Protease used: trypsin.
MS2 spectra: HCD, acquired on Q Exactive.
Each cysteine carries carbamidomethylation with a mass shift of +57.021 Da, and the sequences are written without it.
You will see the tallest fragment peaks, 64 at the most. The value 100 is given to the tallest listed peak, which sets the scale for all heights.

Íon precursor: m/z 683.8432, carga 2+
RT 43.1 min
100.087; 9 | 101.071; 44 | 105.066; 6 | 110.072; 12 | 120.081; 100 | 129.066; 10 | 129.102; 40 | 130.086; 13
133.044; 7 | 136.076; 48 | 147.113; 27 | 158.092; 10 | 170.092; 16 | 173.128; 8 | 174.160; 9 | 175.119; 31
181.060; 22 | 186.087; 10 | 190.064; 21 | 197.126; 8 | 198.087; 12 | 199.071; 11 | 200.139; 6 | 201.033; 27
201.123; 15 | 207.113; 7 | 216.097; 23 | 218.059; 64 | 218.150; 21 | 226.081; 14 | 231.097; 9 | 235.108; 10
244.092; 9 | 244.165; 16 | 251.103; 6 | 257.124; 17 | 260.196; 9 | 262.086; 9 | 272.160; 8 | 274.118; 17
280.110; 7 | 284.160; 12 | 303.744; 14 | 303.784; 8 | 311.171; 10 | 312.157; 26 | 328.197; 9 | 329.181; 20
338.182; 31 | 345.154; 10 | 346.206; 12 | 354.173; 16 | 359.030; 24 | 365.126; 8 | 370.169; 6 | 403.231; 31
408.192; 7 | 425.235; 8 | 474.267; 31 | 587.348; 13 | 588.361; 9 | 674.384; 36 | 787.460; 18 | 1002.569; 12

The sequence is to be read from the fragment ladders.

Precursor: m/z 683.8432; charge: 2+; neutral mass: 1365.672 Da.

y ions read from the C-terminal end; the starting point is water plus a proton (19.018):
y1 147.113: +128.095 = K
y2 218.150: +71.037 = A
y3 346.206: +128.056 = Q
y4 403.231: +57.025 = G
y5 474.267: +71.036 = A
y6 587.348: +113.081 = L/I
y7 674.384: +87.036 = S
y8 787.460: +113.076 = L/I
y10 1002.569: +215.109 = a gap (could be K + S, or N + T, or Q + S, in either order)
How far from the last y ion to MH+? 364.11 = unidentified residues

Reading from the N-terminal end, the b series starts at a proton (1.007):
b2 218.059: +217.052 = a gap (could be C(+57.02) + G, in either order)
b3 365.126: +147.067 = F

Sequence with mass gaps: <gap 217.052>F<gap 215.109>LSLAGQAK. Any L could be I.

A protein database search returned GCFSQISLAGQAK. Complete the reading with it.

217.052 = GC(+57.02) (calculated 217.052)
215.109 = SQ (calculated 215.091)
Total: 1365.671 Da calculated, 1365.672 Da from the precursor.

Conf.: 99%
Peak identities:
m/z 147.113: y1
m/z 218.150: y2
m/z 346.206: y3
m/z 403.231: y4
m/z 474.267: y5
m/z 587.348: y6
m/z 674.384: y7
m/z 787.460: y8
m/z 1002.569: y10
m/z 218.059: b2
m/z 365.126: b3
m/z 129.102: y1-H2O
m/z 130.086: y1-NH3
m/z 200.139: y2-H2O
m/z 201.123: y2-NH3
m/z 328.197: y3-H2O
m/z 329.181: y3-NH3
m/z 190.064: a2
m/z 257.124: int AGQ
m/z 272.160: int SLA
m/z 101.071: immonium Q
m/z 120.081: immonium F
m/z 133.044: immonium C(cam)